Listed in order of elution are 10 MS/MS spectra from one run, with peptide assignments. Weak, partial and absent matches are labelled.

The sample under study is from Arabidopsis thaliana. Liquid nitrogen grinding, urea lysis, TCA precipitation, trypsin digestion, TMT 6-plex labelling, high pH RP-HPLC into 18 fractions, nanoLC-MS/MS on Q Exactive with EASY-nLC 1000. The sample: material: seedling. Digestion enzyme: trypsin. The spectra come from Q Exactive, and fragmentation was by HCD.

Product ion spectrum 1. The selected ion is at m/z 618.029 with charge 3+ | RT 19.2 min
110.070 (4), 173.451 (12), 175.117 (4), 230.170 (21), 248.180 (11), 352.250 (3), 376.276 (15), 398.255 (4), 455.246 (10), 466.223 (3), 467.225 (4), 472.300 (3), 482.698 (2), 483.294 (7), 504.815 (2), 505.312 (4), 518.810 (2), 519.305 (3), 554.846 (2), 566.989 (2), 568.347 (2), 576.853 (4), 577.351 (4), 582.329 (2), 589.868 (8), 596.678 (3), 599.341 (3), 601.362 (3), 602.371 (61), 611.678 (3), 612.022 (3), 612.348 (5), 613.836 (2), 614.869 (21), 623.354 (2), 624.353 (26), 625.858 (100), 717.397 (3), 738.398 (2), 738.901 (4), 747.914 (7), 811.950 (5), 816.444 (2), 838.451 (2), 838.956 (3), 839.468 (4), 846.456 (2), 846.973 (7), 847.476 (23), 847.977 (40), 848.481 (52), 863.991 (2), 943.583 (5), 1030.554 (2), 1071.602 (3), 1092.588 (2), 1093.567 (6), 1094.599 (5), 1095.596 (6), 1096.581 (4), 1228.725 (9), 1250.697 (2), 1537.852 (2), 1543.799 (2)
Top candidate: none found

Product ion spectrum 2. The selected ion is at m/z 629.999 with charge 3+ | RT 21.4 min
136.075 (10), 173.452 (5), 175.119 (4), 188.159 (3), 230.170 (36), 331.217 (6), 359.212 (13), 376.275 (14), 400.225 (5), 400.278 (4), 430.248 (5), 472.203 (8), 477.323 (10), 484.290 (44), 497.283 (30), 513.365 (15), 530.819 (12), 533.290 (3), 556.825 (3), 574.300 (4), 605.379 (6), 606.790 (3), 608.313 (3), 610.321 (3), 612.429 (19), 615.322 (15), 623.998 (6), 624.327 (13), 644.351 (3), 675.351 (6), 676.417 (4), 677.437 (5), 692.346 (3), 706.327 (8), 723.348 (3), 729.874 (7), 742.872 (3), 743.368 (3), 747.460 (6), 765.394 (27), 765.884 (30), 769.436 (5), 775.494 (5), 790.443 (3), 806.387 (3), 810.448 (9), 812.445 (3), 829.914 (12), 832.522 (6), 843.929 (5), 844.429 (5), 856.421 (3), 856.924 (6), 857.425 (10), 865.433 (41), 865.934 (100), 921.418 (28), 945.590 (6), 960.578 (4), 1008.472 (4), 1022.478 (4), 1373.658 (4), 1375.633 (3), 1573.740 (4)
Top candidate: [+229.1629]-EAGSTMDVVAAQTK[+229.1629] and a sodium ion in place of a proton (+21.982 Da), position not fixed by the fragments
Certainty: 0.90
Competing matches: none
Identified fragments:
| m/z | ion |
|---|---|
| 230.170 | intact tag |
| 331.217 | a1 |
| 359.212 | b1 |
| 376.275 | y1 |
| 430.248 | b2 |
| 477.323 | y2 |
| 533.290 | y8-NH3²⁺ |
| 574.300 | b4 |
| 605.379 | y3 |
| 623.998 | precursor-H2O³⁺ |
| 624.327 | precursor-NH3³⁺ |
| 675.351 | b5 |
| 676.417 | y4 |
| 729.874 | y12²⁺ |
| 747.460 | y5 |
| 765.394 | y13²⁺ |
| 806.387 | b6 |
| 945.590 | y7 |

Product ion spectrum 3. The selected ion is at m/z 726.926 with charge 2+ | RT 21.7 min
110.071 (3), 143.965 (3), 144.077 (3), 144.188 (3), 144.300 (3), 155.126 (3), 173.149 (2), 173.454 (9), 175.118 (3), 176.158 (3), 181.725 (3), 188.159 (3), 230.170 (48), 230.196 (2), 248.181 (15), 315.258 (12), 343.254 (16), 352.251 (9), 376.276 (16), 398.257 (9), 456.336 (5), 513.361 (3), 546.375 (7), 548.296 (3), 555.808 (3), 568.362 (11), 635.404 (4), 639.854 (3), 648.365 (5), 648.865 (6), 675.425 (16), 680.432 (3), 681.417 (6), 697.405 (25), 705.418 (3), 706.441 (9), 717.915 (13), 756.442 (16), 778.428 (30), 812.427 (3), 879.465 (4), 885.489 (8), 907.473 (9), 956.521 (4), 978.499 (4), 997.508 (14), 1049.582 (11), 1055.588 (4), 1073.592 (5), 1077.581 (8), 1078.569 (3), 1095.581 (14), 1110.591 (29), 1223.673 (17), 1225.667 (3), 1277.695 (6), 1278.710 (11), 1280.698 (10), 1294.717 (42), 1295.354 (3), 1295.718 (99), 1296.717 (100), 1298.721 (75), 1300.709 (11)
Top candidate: [+229.1629]-IIGQDEAVK[+229.1629] plus a sodium ion in place of a proton (+21.982 Da), site not determined
Certainty: 0.90
Competing matches: none
Identified fragments:
| m/z | ion |
|---|---|
| 230.170 | intact tag |
| 315.258 | a1 |
| 343.254 | b1 |
| 376.276 | y1 |
| 456.336 | b2 |
| 513.361 | b3 |
| 546.375 | y3 |
| 555.808 | y8²⁺ |
| 675.425 | y4 |
| 717.915 | precursor-H2O²⁺ |
| 778.428 | b5 |
| 812.427 | y5 |
| 907.473 | b6 |
| 978.499 | b7 |
| 997.508 | y7 |
| 1049.582 | a8 |
| 1077.581 | b8 |
| 1110.591 | y8 |

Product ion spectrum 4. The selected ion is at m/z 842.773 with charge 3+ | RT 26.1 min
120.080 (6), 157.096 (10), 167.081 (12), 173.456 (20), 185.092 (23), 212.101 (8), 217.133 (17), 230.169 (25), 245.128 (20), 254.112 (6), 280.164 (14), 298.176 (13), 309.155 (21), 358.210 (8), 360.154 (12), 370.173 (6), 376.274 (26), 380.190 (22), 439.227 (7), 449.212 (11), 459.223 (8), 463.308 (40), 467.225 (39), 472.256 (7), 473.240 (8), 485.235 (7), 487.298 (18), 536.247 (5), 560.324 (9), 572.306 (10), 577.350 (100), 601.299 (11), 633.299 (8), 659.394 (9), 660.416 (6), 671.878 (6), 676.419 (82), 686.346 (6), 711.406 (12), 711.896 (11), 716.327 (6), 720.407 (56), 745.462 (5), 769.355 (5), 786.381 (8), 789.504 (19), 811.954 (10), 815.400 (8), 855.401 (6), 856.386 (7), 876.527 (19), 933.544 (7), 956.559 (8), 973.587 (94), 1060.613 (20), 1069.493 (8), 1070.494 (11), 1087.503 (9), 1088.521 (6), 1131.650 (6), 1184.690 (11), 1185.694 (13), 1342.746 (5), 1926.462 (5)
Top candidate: VDPFLNENASPPNASPSIVNSK[+229.1629]
Certainty: 0.99
Competing matches: none
Mods: a TMT 6/10/11-plex tag on K22
Calculated mass: 2525.2965 Da
Matched intensity: 85%
Bonds covered: 15 of 21
Stretches of unproven order: V1-F4, N8-S10, P12-N13
Identified fragments:
| m/z | ion |
|---|---|
| 120.080 | immonium F |
| 157.096 | int SP-CO |
| 167.081 | int SP-H2O |
| 185.092 | int SP |
| 212.101 | int PN |
| 217.133 | int PF-CO |
| 230.169 | intact tag |
| 245.128 | int PF |
| 280.164 | int PSI-H2O |
| 298.176 | int PSI |
| 309.155 | int PPN |
| 358.210 | int PFL |
| 360.154 | int DPF |
| 370.173 | int NASP |
| 376.274 | y1 |
| 380.190 | int PPNA |
| 459.223 | b4 |
| 463.308 | y2 |
| 467.225 | int PPNAS |
| 472.256 | int PFLN |
| 473.240 | int DPFL |
| 487.298 | y7²⁺ |
| 560.324 | y3-NH3 |
| 572.306 | b5 |
| 577.350 | y3 |
| 601.299 | int PFLNE |
| 659.394 | y4-NH3 |
| 671.878 | y11²⁺ |
| 676.419 | y4 |
| 686.346 | b6 |
| 711.406 | y12-H2O²⁺ |
| 711.896 | y12-NH3²⁺ |
| 720.407 | y12²⁺ |
| 789.504 | y5 |
| 815.400 | b7 |
| 876.527 | y6 |
| 956.559 | y7-NH3 |
| 973.587 | y7 |
| 1060.613 | y8 |
| 1069.493 | b10-H2O |
| 1070.494 | b10-NH3 |
| 1087.503 | b10 |
| 1131.650 | y9 |
| 1342.746 | y11 |

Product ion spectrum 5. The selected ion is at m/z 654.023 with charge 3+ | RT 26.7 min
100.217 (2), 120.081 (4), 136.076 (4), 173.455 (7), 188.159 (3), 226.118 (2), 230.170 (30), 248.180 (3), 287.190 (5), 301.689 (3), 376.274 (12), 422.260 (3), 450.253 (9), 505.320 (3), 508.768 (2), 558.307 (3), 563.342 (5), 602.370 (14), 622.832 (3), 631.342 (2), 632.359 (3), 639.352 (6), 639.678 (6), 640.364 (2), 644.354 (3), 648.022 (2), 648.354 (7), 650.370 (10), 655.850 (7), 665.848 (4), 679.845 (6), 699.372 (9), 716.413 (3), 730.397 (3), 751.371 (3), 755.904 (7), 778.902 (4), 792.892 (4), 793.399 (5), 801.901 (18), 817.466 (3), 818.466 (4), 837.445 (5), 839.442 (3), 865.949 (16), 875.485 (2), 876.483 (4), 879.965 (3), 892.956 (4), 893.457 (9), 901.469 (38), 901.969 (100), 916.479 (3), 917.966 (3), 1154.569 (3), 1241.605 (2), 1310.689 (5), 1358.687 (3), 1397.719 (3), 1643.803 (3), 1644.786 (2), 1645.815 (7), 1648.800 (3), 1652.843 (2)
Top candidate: unknown

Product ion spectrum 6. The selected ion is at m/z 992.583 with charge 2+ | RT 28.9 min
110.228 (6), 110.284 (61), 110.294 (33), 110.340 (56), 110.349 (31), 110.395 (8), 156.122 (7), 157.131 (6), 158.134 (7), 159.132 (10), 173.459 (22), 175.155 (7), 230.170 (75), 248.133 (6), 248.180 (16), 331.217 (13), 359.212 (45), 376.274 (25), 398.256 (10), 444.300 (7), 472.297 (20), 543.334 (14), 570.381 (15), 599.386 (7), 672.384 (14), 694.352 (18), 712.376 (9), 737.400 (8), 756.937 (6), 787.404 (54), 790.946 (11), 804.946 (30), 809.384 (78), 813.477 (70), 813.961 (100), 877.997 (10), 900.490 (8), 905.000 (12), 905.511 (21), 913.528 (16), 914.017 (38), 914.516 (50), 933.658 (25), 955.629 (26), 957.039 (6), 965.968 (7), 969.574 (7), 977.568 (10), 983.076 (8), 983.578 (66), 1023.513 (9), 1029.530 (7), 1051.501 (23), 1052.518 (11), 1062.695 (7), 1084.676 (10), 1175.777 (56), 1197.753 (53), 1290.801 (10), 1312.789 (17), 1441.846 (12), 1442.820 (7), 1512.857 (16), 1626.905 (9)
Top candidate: [+229.1629]-ELAEDIESLK[+229.1629]K[+229.1629] with a sodium ion in place of a proton (+21.982 Da) (unlocalised)
Certainty: 0.90
Competing matches: none
Identified fragments:
| m/z | ion |
|---|---|
| 230.170 | intact tag |
| 331.217 | a1 |
| 359.212 | b1 |
| 376.274 | y1 |
| 444.300 | a2 |
| 472.297 | b2 |
| 543.334 | b3 |
| 599.386 | y6²⁺ |
| 672.384 | b4 |
| 756.937 | y9²⁺ |
| 787.404 | b5 |
| 804.946 | b10²⁺ |
| 813.477 | y10²⁺ |
| 900.490 | b6 |
| 933.658 | y4 |
| 983.578 | precursor-H2O²⁺ |
| 1023.513 | a7 |
| 1051.501 | b7 |
| 1084.676 | y5 |
| 1197.753 | y6 |
| 1312.789 | y7 |
| 1441.846 | y8 |
| 1512.857 | y9 |

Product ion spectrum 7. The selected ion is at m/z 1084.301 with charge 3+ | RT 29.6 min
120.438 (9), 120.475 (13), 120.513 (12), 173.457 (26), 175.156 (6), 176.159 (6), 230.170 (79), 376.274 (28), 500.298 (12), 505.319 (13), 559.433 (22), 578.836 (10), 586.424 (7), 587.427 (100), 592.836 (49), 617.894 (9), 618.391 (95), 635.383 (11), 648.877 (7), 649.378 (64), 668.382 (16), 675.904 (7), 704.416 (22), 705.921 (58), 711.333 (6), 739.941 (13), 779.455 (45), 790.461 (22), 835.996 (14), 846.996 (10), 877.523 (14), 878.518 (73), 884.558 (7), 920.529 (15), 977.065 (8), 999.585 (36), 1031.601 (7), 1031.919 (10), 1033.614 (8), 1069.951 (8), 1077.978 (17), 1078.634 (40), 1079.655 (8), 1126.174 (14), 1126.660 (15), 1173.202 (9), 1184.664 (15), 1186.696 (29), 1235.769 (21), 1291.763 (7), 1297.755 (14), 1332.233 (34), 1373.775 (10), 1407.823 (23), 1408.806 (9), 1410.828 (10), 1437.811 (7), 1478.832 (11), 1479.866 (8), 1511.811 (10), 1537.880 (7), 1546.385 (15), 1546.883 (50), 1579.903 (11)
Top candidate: [+229.1629]-K[+229.1629]PAEDGQLIFLTAGDK[+229.1629]PLYEK[+229.1629] picked at isotope +1
Certainty: 0.99
Competing matches: none
Mods: a TMT 6/10/11-plex tag on the N-terminus, a TMT 6/10/11-plex tag on K1, a TMT 6/10/11-plex tag on K16 and a TMT 6/10/11-plex tag on K21
Calculated mass: 3248.8832 Da
Matched intensity: 74%
Bonds covered: 16 of 20
Stretches of unproven order: P2-E4, G6-Q7, P17-L18
Identified fragments:
| m/z | ion |
|---|---|
| 230.170 | intact tag |
| 376.274 | y1 |
| 500.298 | b5²⁺ |
| 505.319 | y2 |
| 559.433 | a1 |
| 587.427 | b1 |
| 592.836 | b7²⁺ |
| 618.391 | y6²⁺ |
| 649.378 | b8²⁺ |
| 668.382 | y3 |
| 675.904 | y7²⁺ |
| 704.416 | y8²⁺ |
| 705.921 | b9²⁺ |
| 739.941 | y9²⁺ |
| 779.455 | b10²⁺ |
| 790.461 | y10²⁺ |
| 835.996 | b11²⁺ |
| 846.996 | y11²⁺ |
| 877.523 | b12-H2O²⁺ |
| 878.518 | y5 |
| 884.558 | b4 |
| 920.529 | y12²⁺ |
| 977.065 | y13²⁺ |
| 999.585 | b5 |
| 1033.614 | y14²⁺ |
| 1077.978 | precursor-H2O³⁺ |
| 1184.664 | b7 |
| 1186.696 | b16²⁺ |
| 1235.769 | y6 |
| 1291.763 | b18²⁺ |
| 1297.755 | b8 |
| 1332.233 | y20²⁺ |
| 1407.823 | y8 |
| 1410.828 | b9 |
| 1437.811 | b20²⁺ |
| 1579.903 | y10 |

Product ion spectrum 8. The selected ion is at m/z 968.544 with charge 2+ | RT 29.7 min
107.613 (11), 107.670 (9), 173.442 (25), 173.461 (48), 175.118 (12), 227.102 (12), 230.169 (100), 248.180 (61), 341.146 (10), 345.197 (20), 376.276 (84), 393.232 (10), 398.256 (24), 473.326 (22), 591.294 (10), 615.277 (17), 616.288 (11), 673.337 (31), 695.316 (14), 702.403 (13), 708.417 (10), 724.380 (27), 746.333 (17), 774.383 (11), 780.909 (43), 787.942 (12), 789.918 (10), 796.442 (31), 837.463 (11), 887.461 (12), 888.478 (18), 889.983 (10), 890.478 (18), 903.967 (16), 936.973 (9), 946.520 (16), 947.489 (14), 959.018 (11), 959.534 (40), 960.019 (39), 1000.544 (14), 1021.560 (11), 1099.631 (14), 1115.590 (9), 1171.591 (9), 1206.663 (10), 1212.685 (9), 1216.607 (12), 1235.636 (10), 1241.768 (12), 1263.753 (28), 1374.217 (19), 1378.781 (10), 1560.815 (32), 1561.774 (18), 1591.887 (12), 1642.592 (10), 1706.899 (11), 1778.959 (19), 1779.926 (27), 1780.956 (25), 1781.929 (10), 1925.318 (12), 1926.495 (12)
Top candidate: [+229.1629]-DNVDTLIVIPNDK[+229.1629], carrying a sodium ion in place of a proton (+21.982 Da) at an undetermined site
Certainty: 0.90
Competing matches: none
Identified fragments:
| m/z | ion |
|---|---|
| 230.169 | intact tag |
| 345.197 | b1 |
| 376.276 | y1 |
| 673.337 | b4 |
| 724.380 | y4 |
| 774.383 | b5 |
| 787.942 | y12-NH3²⁺ |
| 796.442 | y12²⁺ |
| 837.463 | y5 |
| 887.461 | b6 |
| 959.534 | precursor-H2O²⁺ |
| 960.019 | precursor-NH3²⁺ |
| 1000.544 | b7 |
| 1099.631 | b8 |
| 1212.685 | b9 |
| 1263.753 | y9 |
| 1378.781 | y10 |
| 1560.815 | b12 |
| 1591.887 | y12 |

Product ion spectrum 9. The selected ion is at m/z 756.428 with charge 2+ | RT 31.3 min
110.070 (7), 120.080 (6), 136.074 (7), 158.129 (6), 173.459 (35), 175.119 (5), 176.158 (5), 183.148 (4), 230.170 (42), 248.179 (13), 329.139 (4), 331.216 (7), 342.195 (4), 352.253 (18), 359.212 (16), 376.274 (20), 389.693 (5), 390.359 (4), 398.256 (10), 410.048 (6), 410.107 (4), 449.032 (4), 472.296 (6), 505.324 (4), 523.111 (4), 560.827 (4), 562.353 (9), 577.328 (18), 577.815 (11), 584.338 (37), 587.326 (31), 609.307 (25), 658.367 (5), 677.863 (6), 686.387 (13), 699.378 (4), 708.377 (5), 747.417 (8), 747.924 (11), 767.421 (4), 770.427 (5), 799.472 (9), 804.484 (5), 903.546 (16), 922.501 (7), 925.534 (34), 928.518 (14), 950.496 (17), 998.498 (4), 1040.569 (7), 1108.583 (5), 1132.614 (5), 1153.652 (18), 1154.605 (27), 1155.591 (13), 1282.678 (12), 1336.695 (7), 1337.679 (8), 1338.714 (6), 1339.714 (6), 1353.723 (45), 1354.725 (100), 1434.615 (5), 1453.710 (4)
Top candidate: [+229.1629]-EIDVIEWK[+229.1629] plus a sodium ion in place of a proton (+21.982 Da), site not determined
Certainty: 0.90
Competing matches: none
Identified fragments:
| m/z | ion |
|---|---|
| 230.170 | intact tag |
| 331.216 | a1 |
| 359.212 | b1 |
| 376.274 | y1 |
| 472.296 | b2 |
| 562.353 | y2 |
| 577.328 | y7²⁺ |
| 609.307 | b3 |
| 708.377 | b4 |
| 747.417 | precursor-H2O²⁺ |
| 747.924 | precursor-NH3²⁺ |
| 804.484 | y4 |
| 903.546 | y5 |
| 922.501 | a6 |
| 950.496 | b6 |
| 1040.569 | y6 |
| 1153.652 | y7 |

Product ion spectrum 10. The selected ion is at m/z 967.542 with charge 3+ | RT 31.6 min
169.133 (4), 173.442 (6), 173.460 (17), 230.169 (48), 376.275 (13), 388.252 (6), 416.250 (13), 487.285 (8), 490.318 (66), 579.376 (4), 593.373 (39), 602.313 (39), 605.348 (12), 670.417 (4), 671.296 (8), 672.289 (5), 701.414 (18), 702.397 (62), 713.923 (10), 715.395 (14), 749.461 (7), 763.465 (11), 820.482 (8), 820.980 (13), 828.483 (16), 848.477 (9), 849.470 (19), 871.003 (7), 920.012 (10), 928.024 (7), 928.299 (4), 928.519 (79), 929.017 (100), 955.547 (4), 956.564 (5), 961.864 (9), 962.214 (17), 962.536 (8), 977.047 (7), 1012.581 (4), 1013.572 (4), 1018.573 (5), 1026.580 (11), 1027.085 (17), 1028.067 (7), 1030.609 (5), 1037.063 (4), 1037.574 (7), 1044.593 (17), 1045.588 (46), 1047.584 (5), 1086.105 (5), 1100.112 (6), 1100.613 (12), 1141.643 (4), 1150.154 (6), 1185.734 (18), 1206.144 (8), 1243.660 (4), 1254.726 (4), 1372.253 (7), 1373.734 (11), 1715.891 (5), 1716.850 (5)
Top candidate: [+229.1629]-WADIIK[+229.1629]PGSVNTDPVFPN[+0.9840]NK[+229.1629]
Certainty: 0.99
Competing matches: none
Mods: a TMT 6/10/11-plex tag on the N-terminus, a TMT 6/10/11-plex tag on K6, deamidation on N18 and a TMT 6/10/11-plex tag on K20
Calculated mass: 2899.6052 Da
Matched intensity: 79%
Bonds covered: 18 of 19
Stretches of unproven order: P7-G8
Identified fragments:
| m/z | ion |
|---|---|
| 230.169 | intact tag |
| 376.275 | y1 |
| 388.252 | a1 |
| 416.250 | b1 |
| 487.285 | b2 |
| 490.318 | y2 |
| 593.373 | b6²⁺ |
| 602.313 | b3 |
| 605.348 | y3 |
| 670.417 | b8²⁺ |
| 702.397 | y4 |
| 713.923 | b9²⁺ |
| 715.395 | b4 |
| 763.465 | b10²⁺ |
| 820.482 | b11²⁺ |
| 820.980 | b11²⁺ isotope |
| 828.483 | b5 |
| 849.470 | y5 |
| 871.003 | b12²⁺ |
| 920.012 | b13-NH3²⁺ |
| 928.519 | b13²⁺ |
| 929.017 | b13²⁺ isotope |
| 961.864 | precursor-NH3³⁺ |
| 977.047 | b14²⁺ |
| 1026.580 | b15²⁺ |
| 1027.085 | b15²⁺ isotope |
| 1028.067 | y15-H2O²⁺ |
| 1037.063 | y15²⁺ |
| 1045.588 | y7 |
| 1100.112 | b16²⁺ |
| 1100.613 | b16²⁺ isotope |
| 1141.643 | y17-NH3²⁺ |
| 1150.154 | y17²⁺ |
| 1185.734 | b6 |
| 1206.144 | b18²⁺ |
| 1243.660 | y9-H2O |
| 1715.891 | y14 |